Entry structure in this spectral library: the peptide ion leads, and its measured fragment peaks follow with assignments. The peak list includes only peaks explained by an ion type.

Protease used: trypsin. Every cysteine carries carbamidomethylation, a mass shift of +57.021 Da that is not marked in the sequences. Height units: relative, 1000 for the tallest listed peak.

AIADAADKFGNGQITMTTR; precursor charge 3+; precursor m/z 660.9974
> 157.13/1000 a2
> 185.13/520 b2
> 898.93/427 y17 2+
> 609.30/390 y5
> 1078.53/355 y10
> 1225.60/275 y11
> 722.39/256 y6
> 863.42/184 y16 2+
> 258.11/171 int. ADA
> 805.90/167 y15 2+
> 907.47/155 y8
> 175.12/152 y1
> 508.26/146 y4
> 677.35/120 y12 2+
> 1021.51/113 y9
> 185.09/110 int. TT-H2O
> 203.10/106 int. TT
> 215.14/102 int. IT
> 770.39/102 y14 2+
> 734.87/100 y13 2+
> 244.13/92 int. DK
> 377.22/84 y3
> 329.15/82 int. ADAA
> 187.07/82 int. AD
> 797.90/80 y15-NH3 2+ isotope
> 187.14/78 int. IT-CO
> 233.09/74 int. TM
> 850.44/73 y7
> 797.39/66 y15-NH3 2+
> 159.08/65 int. AD-CO
> 256.17/59 b3
> 854.41/57 y16-H2O 2+
> 346.18/55 int. ITM
> 371.19/52 b4
> 276.17/50 y2
Assignment confidence: 0.99

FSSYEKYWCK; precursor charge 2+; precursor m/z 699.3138
> 120.08/1000 Imm-F
> 129.10/757 y1-H2O
> 207.11/514 a2
> 136.08/489 Imm-Y
> 147.11/443 y1
> 307.14/418 y2
> 582.26/372 y8 2+
> 625.78/330 y9 2+
> 656.28/297 y4
> 235.11/295 b2
> 1163.51/289 y8
> 304.13/281 b3-H2O
> 784.38/277 y5
> 913.42/247 y6
> 493.22/235 y3
> 130.09/231 y1-NH3
> 217.10/186 b2-H2O
> 1076.48/174 y7
> 223.11/153 int. SY-CO
> 159.09/140 Imm-W
> 690.31/132 parent-H2O 2+
> 133.04/132 Imm-C(cam)
> 1251.55/128 y9 isotope
> 251.10/120 int. SY
> 538.75/112 y7 2+
> 1250.54/109 y9
> 895.40/80 y6-H2O
Assignment confidence: 0.99